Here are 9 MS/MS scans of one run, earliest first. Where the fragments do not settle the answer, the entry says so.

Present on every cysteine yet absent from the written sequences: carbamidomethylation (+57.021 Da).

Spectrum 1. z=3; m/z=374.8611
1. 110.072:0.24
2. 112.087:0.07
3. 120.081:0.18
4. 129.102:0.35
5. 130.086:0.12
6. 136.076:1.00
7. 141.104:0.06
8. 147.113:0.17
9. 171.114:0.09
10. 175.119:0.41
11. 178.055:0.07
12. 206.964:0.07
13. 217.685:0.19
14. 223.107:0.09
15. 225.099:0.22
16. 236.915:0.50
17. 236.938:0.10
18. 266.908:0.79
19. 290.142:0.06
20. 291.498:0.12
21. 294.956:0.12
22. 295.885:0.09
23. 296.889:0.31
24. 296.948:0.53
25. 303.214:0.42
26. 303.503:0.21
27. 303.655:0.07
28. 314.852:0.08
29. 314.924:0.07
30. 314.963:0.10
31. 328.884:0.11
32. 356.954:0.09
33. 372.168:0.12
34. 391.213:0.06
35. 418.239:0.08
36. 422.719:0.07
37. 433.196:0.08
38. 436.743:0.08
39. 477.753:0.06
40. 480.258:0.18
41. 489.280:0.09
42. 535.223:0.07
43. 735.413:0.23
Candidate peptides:
1. YSHFVADKR	98%
Calculated mass: 1121.5618 Da
Intensity explained: 41%
Ions assigned:
m/z 136.076: imm(Y)
m/z 303.214: y2+
m/z 175.119: y1+
m/z 110.072: imm(H)
m/z 735.413: y6+
m/z 480.258: y8++
m/z 120.081: imm(F)
m/z 291.498: y7+++
m/z 372.168: int SHF
m/z 489.280: y4+
m/z 223.107: a2+
m/z 436.743: y7++
m/z 418.239: y3+
m/z 112.087: imm(R-NH3)
m/z 535.223: b4+

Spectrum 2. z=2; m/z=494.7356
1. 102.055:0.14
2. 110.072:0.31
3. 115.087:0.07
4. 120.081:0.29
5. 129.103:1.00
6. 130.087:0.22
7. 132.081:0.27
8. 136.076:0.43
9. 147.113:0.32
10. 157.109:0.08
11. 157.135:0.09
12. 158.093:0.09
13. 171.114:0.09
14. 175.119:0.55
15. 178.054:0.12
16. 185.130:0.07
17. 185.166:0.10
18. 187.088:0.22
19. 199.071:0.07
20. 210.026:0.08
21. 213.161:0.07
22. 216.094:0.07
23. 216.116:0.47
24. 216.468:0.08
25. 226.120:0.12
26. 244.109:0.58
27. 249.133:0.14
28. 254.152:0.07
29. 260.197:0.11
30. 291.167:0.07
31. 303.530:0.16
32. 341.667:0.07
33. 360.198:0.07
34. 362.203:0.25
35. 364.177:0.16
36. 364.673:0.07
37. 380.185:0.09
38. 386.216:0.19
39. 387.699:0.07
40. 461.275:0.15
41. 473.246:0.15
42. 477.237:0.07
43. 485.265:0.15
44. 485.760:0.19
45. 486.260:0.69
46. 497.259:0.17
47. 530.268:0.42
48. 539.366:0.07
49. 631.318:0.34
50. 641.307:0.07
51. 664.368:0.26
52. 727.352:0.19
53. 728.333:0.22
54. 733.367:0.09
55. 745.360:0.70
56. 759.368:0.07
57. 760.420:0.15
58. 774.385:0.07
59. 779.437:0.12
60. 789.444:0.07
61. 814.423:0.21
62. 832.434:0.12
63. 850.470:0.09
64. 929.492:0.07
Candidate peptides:
1. GWNTGSPNR	98%
Calculated mass: 987.4522 Da
Intensity explained: 34%
Ions assigned:
m/z 745.360: y7+
m/z 244.109: b2+
m/z 175.119: y1+
m/z 216.116: a2+
m/z 530.268: y5+
m/z 631.318: y6+
m/z 728.333: y7-NH3+
m/z 727.352: y7-H2O+
m/z 386.216: y3+
m/z 364.177: y7-H2O++
m/z 473.246: y4+
m/z 158.093: y1-NH3+
m/z 157.109: y1-H2O+
m/z 364.673: y7-NH3++

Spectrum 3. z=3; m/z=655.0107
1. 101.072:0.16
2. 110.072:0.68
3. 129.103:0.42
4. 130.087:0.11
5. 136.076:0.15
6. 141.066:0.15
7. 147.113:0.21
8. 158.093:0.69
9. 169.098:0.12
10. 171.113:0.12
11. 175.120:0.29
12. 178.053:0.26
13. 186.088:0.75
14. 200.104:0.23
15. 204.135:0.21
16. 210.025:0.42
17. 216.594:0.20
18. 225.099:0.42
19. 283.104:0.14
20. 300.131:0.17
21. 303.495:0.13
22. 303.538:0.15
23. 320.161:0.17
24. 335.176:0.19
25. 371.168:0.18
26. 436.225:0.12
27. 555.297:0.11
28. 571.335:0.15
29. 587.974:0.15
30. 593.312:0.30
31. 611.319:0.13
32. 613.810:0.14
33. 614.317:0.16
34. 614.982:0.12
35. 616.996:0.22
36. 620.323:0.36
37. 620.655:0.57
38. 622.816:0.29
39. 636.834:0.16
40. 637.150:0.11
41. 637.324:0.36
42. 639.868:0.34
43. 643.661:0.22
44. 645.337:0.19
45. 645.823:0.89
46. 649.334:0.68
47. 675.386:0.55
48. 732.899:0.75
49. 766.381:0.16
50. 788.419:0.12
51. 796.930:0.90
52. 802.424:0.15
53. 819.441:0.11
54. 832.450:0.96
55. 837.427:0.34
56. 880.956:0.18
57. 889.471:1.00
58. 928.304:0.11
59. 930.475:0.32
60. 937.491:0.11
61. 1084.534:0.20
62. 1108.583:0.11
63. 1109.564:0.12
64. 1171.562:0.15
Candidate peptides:
1. NANAQDAHEAIRPTSVLR	90%
Calculated mass: 1962.0031 Da
Intensity explained: 50%
Ions assigned:
m/z 889.471: y16++
m/z 832.450: y15++
m/z 796.930: y14++
m/z 186.088: b2+
m/z 732.899: y13++
m/z 158.093: a2+
m/z 649.334: parent-NH3+++
m/z 110.072: imm(H)
m/z 675.386: y12++
m/z 639.868: y11++
m/z 593.312: y16+++
m/z 175.120: y1+
m/z 200.104: int AQ
m/z 616.996: y17+++
m/z 880.956: y16-NH3++
m/z 371.168: b4+
m/z 300.131: b3+
m/z 101.072: imm(Q)
m/z 571.335: y10++
m/z 283.104: b3-NH3+
m/z 788.419: y14-NH3++

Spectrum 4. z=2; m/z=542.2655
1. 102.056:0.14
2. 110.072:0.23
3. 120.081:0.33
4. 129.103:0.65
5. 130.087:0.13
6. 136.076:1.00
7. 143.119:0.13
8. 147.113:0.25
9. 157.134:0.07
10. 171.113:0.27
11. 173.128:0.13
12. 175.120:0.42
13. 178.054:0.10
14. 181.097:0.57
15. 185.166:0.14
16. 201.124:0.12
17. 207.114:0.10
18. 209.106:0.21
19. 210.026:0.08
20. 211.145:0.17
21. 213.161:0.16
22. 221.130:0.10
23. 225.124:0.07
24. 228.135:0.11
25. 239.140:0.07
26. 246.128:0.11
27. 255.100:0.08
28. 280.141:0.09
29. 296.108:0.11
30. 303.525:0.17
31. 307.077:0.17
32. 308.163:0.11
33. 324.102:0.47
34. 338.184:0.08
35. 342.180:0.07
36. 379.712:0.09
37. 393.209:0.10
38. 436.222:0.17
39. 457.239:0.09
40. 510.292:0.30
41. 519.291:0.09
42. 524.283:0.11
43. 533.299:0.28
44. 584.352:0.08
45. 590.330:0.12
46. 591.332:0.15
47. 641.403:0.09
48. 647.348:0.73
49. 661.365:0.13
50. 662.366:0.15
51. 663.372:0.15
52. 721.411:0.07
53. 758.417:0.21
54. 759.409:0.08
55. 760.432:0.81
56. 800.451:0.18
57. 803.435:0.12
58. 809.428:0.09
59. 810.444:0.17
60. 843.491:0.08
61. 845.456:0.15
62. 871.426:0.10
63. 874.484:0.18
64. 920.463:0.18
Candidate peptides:
1. YCINSASLR	85%
Calculated mass: 1082.5179 Da
Intensity explained: 30%
Ions assigned:
m/z 136.076: imm(Y)
m/z 760.432: y7+
m/z 647.348: y6+
m/z 324.102: b2+
m/z 175.120: y1+
m/z 920.463: y8+
m/z 296.108: a2+

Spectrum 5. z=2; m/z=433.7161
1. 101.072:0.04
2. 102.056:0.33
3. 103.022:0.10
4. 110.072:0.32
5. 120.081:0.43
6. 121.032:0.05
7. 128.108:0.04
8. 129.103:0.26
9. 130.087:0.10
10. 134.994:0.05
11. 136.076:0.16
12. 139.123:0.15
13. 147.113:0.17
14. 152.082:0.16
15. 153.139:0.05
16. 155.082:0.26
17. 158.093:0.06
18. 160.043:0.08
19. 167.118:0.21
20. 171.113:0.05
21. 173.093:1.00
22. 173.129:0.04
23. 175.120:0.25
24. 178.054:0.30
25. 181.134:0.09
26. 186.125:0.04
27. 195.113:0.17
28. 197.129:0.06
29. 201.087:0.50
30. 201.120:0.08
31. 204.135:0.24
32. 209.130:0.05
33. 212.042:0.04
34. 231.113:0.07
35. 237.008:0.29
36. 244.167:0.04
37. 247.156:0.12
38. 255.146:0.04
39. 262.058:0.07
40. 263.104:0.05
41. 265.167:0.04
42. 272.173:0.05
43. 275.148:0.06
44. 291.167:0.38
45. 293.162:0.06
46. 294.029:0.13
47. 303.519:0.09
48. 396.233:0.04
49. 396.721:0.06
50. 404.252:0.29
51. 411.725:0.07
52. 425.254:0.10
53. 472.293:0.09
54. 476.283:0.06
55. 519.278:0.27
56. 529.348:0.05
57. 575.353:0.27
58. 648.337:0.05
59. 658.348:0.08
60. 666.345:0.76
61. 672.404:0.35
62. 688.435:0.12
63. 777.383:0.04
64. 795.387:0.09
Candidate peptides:
1. AEFDLSGK	99%
Calculated mass: 865.4181 Da
Intensity explained: 49%
Ions assigned:
m/z 173.093: a2+
m/z 666.345: y6+
m/z 201.087: b2+
m/z 120.081: imm(F)
m/z 291.167: y3+
m/z 102.056: imm(E)
m/z 404.252: y4+
m/z 519.278: y5+
m/z 129.103: y1-H2O+
m/z 204.135: y2+
m/z 147.113: y1+
m/z 130.087: y1-NH3+
m/z 795.387: y7+
m/z 263.104: int FD
m/z 648.337: y6-H2O+
m/z 777.383: y7-H2O+
m/z 186.125: y2-H2O+

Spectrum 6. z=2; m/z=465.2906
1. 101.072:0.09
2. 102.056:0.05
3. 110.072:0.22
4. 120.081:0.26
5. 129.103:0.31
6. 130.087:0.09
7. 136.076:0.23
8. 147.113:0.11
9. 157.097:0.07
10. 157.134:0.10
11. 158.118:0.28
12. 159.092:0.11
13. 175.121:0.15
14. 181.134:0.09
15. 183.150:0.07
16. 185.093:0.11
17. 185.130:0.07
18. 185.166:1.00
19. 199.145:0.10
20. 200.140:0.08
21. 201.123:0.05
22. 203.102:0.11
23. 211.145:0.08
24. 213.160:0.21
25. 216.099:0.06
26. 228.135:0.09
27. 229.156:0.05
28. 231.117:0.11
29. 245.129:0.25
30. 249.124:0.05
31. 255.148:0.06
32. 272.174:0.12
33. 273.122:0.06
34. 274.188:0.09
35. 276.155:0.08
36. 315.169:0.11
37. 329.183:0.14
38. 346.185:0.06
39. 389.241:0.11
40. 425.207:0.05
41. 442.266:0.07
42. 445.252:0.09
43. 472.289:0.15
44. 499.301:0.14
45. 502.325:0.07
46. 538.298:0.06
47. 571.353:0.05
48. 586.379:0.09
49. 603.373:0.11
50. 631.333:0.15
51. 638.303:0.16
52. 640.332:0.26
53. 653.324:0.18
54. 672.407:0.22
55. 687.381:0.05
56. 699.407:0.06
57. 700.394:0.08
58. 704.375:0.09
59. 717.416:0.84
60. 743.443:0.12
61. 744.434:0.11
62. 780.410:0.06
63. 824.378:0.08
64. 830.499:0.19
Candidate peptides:
1. VINTLLEK	99%
Calculated mass: 928.5593 Da
Intensity explained: 39%
Ions assigned:
m/z 185.166: a2+
m/z 717.416: y6+
m/z 129.103: y1-H2O+
m/z 213.160: b2+
m/z 830.499: y7+
m/z 329.183: int INT
m/z 147.113: y1+
m/z 603.373: y5+
m/z 389.241: y3+
m/z 130.087: y1-NH3+
m/z 700.394: y6-NH3+
m/z 276.155: y2+
m/z 442.266: int INTL
m/z 502.325: y4+
m/z 699.407: y6-H2O+
m/z 102.056: imm(E)

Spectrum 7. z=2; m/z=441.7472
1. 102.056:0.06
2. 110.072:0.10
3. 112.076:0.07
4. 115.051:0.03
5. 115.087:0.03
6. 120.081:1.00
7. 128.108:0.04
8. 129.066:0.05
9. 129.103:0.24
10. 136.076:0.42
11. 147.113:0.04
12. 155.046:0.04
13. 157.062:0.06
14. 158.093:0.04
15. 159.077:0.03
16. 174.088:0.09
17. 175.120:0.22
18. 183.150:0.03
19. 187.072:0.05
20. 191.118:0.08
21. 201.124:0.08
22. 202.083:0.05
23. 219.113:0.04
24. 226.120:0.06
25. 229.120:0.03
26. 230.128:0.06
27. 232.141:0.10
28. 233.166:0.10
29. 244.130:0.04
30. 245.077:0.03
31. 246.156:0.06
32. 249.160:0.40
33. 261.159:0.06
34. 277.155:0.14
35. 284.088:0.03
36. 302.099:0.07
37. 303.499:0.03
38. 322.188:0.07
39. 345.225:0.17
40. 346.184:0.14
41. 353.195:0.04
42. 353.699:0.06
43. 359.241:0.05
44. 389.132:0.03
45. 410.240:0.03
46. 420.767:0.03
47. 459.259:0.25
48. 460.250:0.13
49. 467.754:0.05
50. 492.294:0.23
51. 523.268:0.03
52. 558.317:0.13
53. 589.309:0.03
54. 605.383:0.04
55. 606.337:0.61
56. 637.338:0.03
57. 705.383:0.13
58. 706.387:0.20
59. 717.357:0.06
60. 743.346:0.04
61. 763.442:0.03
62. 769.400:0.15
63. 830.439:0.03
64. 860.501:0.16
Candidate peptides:
1. LYFAGVGR	75%
Ions assigned:
m/z 120.081: imm(F)
m/z 606.337: y6+
m/z 136.076: imm(Y)
m/z 249.160: a2+
m/z 175.120: y1+
m/z 769.400: y7+
m/z 277.155: b2+
m/z 232.141: y2+
m/z 191.118: int FA-CO
m/z 129.066: int AG
m/z 158.093: y1-NH3+
m/z 219.113: int FA
m/z 589.309: y6-NH3+

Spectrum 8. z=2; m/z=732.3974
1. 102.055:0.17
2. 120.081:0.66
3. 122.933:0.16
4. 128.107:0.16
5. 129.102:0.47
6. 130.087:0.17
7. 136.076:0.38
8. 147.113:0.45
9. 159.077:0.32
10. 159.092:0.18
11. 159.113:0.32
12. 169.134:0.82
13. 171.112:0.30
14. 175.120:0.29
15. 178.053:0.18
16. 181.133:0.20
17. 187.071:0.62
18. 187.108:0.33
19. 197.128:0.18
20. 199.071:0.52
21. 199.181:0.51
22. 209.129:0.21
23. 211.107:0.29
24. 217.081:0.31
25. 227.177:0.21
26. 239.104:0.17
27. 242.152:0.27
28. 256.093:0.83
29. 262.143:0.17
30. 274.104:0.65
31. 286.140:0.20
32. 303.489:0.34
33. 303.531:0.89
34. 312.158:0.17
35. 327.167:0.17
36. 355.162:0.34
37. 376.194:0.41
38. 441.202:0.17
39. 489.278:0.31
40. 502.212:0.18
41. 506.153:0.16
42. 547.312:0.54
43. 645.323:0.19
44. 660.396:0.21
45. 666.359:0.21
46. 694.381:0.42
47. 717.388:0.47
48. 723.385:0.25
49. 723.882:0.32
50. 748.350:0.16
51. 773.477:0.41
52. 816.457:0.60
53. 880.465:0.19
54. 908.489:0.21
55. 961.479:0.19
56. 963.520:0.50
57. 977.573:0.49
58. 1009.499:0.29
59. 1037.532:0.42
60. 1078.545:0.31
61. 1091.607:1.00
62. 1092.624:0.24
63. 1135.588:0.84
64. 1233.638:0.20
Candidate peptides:
1. DASVNGFLLSVVDK	98%
Calculated mass: 1462.7668 Da
Intensity explained: 37%
Ions assigned:
m/z 1091.607: y10+
m/z 256.093: b3-H2O+
m/z 120.081: imm(F)
m/z 274.104: b3+
m/z 187.071: b2+
m/z 547.312: y5+
m/z 977.573: y9+
m/z 129.102: y1-H2O+
m/z 147.113: y1+
m/z 773.477: y7+
m/z 355.162: b4-H2O+
m/z 723.882: parent-NH3++
m/z 159.077: a2+
m/z 489.278: y9++
m/z 723.385: parent-H2O++
m/z 666.359: y13-NH3++
m/z 660.396: y6+
m/z 262.143: y2+
m/z 130.087: y1-NH3+

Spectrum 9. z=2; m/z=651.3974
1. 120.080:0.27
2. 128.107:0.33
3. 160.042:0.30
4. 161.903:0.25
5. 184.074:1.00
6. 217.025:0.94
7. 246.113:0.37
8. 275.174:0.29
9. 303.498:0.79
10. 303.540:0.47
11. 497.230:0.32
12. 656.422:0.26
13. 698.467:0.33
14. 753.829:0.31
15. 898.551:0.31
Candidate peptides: not identified

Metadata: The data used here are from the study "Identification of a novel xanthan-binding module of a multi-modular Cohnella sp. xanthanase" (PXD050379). Organism: Cohnella sp. Sample details: strain: 56 VKM B-36720; genome: JAZDQE000000000; material: culture supernatant (secretome); extract: in-gel tryptic digest. Cleaved with trypsin. The instrument was Q Exactive HF, and the fragmentation method was HCD.